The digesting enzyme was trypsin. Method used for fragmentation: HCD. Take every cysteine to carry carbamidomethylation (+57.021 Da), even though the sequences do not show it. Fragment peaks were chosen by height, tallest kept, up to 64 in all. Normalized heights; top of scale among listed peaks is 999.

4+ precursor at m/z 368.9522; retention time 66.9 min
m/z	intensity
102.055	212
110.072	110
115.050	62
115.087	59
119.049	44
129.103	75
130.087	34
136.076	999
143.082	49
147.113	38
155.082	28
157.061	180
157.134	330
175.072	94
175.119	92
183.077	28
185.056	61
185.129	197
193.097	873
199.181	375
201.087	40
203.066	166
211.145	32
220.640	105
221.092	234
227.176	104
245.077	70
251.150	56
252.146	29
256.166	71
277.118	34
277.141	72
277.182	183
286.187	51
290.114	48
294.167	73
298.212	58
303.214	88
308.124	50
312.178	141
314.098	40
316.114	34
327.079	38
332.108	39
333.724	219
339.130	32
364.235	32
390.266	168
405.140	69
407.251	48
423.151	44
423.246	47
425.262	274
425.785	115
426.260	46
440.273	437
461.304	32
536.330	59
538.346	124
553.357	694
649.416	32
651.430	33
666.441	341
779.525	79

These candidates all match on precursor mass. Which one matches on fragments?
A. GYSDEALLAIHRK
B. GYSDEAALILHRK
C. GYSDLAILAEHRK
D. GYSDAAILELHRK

Answer: B

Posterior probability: 0.99
What each peak is: y1+ (147.11) | y2+ (303.21) | y3+ (440.27) | y3++ (220.64) | y4+ (553.36) | y4++ (277.18) | y5+ (666.44) | y5++ (333.72) | y6+ (779.53) | y6++ (390.27) | y7++ (425.79) | y8++ (461.30) | b2+ (221.09) | b3+ (308.12) | b4+ (423.15) | y1-H2O+ (129.10) | y1-NH3+ (130.09) | y2-NH3+ (286.19) | y3-NH3+ (423.25) | y4-NH3+ (536.33) | y5-NH3+ (649.42) | b3-H2O+ (290.11) | b4-H2O+ (405.14) | a2+ (193.10) | int(AA-CO) (115.09) | int(AA) (143.08) | int(AL-CO) (157.13) | int(SD-CO) (175.07) | int(EA-H2O) (183.08) | int(SD-H2O) (185.06) | int(AL) (185.13) | int(LI-CO) (199.18) | int(EA) (201.09) | int(SD) (203.07) | int(LI) (227.18) | int(DE) (245.08) | int(LH) (251.15) | int(AAL) (256.17) | int(HR) (294.17) | int(ALI) (298.21) | int(SDE-H2O) (314.10) | int(DEA) (316.11) | int(SDE) (332.11) | int(ILH) (364.24) | int(LHR) (407.25) | immonium E (102.06) | immonium H (110.07) | immonium Y (136.08)